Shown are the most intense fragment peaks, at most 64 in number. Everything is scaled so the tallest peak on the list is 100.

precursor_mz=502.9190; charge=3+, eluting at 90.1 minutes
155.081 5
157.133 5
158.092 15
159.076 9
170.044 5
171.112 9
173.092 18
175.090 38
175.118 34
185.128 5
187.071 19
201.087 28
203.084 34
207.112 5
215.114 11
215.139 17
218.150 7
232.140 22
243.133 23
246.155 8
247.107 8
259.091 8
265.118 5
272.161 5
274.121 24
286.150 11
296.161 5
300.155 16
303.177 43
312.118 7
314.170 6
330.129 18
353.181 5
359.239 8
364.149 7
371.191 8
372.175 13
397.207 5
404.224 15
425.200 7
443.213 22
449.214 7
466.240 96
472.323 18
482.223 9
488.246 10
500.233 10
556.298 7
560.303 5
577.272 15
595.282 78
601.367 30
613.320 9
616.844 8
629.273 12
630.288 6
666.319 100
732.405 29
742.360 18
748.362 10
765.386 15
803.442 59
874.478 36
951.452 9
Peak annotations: {"175.118": "y1 +R", "232.140": "y2 +G", "303.177": "y3 +A", "466.240": "y4 +Y", "595.282": "y5 +E", "666.319": "y6 +A", "765.386": "y7 +V", "951.452": "y9 +GE", "243.133": "b2 +IE", "372.175": "b3 +E", "443.213": "b4 +A", "556.298": "b5 +L", "613.320": "b6 +G", "742.360": "b7 +E", "158.092": "y1-NH3", "215.114": "y2-NH3", "286.150": "y3-NH3", "449.214": "y4-NH3", "577.272": "y5-H2O", "748.362": "y7-NH3", "425.200": "b4-H2O", "215.139": "a2", "157.133": "int. AL-CO", "159.076": "int. GE-CO", "171.112": "int. LG", "173.092": "int. EA-CO", "185.128": "int. AL", "187.071": "int. GE", "201.087": "int. EA", "259.091": "int. EE", "296.161": "int. EAL-H2O", "300.155": "int. LGE", "312.118": "int. EEA-H2O", "314.170": "int. EAL", "330.129": "int. EEA", "364.149": "int. AEY", "371.191": "int. EALG"}
Peptide call: IEEALGEVAEYAGR (confidence 99%)
Modifications: none
Bonds covered: 12 of 13
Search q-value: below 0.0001
Source protein: Enolase (eno, Q5LQL4)
Residues the ladder does not order: I1-E2
Probably co-isolated: MAAMELLAR (2+), giving b2 203.084, y2 246.155, b3 274.121, y3 359.239, y4 472.323, y5 601.367, y6 732.405, y7 803.442, y8 874.478

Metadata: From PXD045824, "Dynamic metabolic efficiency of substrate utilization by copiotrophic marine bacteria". The study's record names Alteromonas macleodii and Ruegeria pomeroyi DSS-3. Recorded for this sample: strain: DSS-3; material: cells; medium: acetate. The protease used was trypsin. Tandem mass spectra were obtained on Orbitrap Fusion.